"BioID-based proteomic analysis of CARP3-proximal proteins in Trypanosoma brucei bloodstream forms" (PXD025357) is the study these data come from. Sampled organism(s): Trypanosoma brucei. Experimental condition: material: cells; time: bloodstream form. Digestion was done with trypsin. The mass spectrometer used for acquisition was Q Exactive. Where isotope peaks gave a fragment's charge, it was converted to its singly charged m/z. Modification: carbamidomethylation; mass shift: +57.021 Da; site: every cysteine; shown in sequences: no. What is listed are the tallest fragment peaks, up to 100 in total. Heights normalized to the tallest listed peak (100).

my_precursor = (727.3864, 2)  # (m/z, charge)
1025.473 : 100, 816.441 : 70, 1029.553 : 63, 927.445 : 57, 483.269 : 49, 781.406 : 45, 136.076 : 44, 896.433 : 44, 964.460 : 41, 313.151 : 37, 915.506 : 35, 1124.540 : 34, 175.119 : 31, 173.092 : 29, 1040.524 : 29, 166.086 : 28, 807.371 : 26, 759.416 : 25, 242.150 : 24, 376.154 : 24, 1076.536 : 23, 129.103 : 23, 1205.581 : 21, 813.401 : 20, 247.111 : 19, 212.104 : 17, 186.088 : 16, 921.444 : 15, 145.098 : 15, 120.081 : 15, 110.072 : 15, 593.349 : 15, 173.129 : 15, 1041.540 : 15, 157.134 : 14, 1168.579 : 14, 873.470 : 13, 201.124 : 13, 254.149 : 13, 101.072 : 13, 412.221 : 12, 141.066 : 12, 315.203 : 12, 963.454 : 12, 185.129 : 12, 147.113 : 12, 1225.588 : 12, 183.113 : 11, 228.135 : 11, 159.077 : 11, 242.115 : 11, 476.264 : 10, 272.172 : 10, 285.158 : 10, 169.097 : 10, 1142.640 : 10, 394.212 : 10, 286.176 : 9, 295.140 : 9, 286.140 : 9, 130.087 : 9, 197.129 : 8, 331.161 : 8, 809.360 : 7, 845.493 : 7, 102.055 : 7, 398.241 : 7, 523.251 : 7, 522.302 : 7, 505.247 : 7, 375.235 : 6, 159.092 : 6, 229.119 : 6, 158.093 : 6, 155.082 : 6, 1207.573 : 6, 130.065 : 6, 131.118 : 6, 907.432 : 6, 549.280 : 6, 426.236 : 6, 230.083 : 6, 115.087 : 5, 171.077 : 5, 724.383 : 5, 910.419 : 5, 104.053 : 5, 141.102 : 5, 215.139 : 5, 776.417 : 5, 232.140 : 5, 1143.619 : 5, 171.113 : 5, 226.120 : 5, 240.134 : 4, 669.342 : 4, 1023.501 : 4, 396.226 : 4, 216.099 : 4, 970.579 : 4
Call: TALQLNSGWPNPR
Chance of being right: 0.90
Modifications: none
Elemental formula: C64H100N20O19
Calculated mass: 1452.7474 Da
Share of listed intensity explained: 20%
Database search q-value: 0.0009
Source protein: N-acetyltransferase B complex (NatB) non catalytic subunit (Tb06.28P18.1160, Q585L6)
Measured neutral mass: 1452.758 Da
Order not shown by the fragments: T1-A2, S7-G8, P10-N11
Matched peaks: 175.119 [y1], 272.172 [y2], 483.269 [y4], 669.342 [y5], 813.401 [y7], 927.445 [y8], 1040.524 [y9], 1168.579 [y10], 173.092 [b2], 286.176 [b3], 158.093 [y1-NH3], 910.419 [y8-NH3], 1023.501 [y9-NH3], 155.082 [b2-H2O], 396.226 [b4-H2O], 145.098 [a2], 101.072 [Q immonium], 159.092 [W immonium]